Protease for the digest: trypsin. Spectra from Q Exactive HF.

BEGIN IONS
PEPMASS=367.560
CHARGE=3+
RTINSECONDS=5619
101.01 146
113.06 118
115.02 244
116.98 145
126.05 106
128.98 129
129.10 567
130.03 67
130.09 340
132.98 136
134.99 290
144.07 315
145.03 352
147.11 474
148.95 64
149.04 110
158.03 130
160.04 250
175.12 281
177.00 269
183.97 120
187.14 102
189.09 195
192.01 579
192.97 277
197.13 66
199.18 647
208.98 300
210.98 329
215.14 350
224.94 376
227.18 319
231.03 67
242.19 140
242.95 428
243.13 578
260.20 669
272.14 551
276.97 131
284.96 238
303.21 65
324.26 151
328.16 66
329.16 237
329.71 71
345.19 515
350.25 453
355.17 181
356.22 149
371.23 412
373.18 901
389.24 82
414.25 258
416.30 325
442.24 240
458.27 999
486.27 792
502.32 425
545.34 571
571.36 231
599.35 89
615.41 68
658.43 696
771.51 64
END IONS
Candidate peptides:
1) RDTLLLELK (confidence 90%)
Precursor neutral mass: 1099.658 Da | Residues whose order the peaks leave open: R1-D2
Fragment assignments: {"y1+": 147.11, "y2+": 260.20, "y3+": 389.24, "y4+": 502.32, "y5+": 615.41, "b2+": 272.14, "b3+": 373.18, "b4+": 486.27, "b5+": 599.35, "y1-H2O+": 129.10, "y1-NH3+": 130.09, "y2-H2O+": 242.19, "y3-H2O+": 371.23, "b3-H2O+": 355.17, "a3+": 345.19, "a4+": 458.27, "a5+": 571.36, "int(LLE)": 356.22}